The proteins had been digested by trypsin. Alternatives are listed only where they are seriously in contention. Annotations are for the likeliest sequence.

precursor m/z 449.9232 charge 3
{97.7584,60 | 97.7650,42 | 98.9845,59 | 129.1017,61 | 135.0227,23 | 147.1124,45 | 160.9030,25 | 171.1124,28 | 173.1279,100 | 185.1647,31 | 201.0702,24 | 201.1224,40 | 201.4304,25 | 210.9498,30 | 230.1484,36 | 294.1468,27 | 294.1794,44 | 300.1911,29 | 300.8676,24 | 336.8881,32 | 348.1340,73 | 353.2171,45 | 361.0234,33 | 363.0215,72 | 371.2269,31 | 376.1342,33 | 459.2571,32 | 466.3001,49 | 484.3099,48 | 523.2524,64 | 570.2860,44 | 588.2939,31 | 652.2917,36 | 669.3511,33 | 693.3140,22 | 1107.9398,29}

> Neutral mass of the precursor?
Evaluating 3 × (m/z − 1.00728) gives 1346.748 Da.

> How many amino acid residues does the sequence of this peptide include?
Residue count: 12.

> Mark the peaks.
ion	m/z
a2	173.1279
y4	523.2524
y1-H2O	129.1017
b5-H2O	466.3001
b5	484.3099
y1	147.1124
b4-H2O	353.2171
b2	201.1224
y2-CH4SO	230.1484
y5	652.2917
y4-CH4SO	459.2571
b4	371.2269
y5-CH4SO	588.2939
b3	300.1911
y2	294.1468

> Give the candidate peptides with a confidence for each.
SLVALLVETQM[+15.9949]K, firm

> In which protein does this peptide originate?
SWI/SNF complex subunit SMARCC1 (SMARCC1, Q92922), residues 894 to 905 (other genes whose proteins hold it: 1).

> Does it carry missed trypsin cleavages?
Zero.

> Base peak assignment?
The peak at m/z 173.1279 belongs to a2, i.e. the first 2 residues (SL), charge 1+, minus CO.